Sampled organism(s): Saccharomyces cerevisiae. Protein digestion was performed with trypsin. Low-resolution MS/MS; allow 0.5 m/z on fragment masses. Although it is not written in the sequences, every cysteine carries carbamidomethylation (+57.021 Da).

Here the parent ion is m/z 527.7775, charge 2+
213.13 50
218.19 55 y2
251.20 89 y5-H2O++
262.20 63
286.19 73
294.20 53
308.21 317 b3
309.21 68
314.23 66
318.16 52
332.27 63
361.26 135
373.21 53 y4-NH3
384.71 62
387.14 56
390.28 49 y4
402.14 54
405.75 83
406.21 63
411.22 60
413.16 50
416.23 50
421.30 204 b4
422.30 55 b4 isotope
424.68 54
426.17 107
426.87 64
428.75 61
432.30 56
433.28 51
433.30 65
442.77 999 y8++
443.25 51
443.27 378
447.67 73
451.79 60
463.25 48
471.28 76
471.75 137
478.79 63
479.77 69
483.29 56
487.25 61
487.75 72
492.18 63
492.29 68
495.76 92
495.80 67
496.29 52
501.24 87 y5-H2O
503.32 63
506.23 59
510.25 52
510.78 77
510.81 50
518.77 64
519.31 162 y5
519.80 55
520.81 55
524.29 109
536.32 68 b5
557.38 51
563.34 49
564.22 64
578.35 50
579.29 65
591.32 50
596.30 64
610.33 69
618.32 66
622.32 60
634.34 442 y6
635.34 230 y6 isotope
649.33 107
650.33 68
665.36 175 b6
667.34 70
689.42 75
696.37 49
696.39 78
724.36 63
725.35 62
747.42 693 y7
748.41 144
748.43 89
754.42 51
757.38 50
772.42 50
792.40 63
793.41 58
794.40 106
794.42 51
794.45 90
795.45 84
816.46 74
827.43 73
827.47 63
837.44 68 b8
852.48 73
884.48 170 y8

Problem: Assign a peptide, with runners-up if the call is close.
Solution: AVHIDETAAK 0.99

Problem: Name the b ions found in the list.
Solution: b3, b4, b5, b6 and b8.